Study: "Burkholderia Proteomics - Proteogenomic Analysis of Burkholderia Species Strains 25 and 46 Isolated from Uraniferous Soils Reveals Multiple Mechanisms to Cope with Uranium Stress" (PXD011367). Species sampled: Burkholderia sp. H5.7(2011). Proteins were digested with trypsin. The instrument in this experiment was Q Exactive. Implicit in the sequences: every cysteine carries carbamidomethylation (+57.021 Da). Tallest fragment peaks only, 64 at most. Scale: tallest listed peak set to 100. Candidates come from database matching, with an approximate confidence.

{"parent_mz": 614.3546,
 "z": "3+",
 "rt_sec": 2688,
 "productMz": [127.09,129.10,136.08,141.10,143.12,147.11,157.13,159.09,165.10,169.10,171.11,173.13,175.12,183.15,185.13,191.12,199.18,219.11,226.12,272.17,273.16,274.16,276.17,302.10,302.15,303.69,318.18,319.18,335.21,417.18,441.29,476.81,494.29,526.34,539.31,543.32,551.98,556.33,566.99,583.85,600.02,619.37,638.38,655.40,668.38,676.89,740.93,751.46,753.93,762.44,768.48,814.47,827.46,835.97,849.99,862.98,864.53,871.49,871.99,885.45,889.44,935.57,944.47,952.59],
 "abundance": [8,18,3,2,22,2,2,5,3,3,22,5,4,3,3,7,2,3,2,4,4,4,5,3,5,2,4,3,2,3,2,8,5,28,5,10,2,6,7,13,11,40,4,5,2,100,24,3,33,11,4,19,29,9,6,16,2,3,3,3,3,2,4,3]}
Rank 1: VAFK[Carbamyl]DADVALLVGARPR (90%)
Mods: carbamylation on K4 | Chemical formula: C82H137N25O23 | Theoretical neutral mass: 1840.0319 Da | Intensity explained: 70% | Observed mass: 1840.042 Da | Order not shown by the fragments: G13-R15
Peak annotations: y13^2+ 676.89; y12^2+ 619.37; y14-NH3^2+ 753.93; y15-NH3^2+ 827.46; y10^2+ 526.34; a2 143.12; b2 171.11; y16-NH3^2+ 862.98; y11^2+ 583.85; y14^2+ 762.44; y15^2+ 835.97; y9^2+ 476.81; int(AF-CO) 191.12; y5 556.33; y6 655.40; y5-NH3 539.31; y2 272.17; y7 768.48; b3 318.18; y1 175.12; y6-NH3 638.38; y16^2+ iso1 871.99; int(AL) 185.13; int(FK[Carbamyl]) 319.18; b8 889.44; int(AF) 219.11; y7-NH3 751.46; y16^2+ 871.49; int(DAD) 302.10; int(AL-CO) 157.13; y13-NH3^2+ 668.38; y9-NH3 935.57; y8^2+ 441.29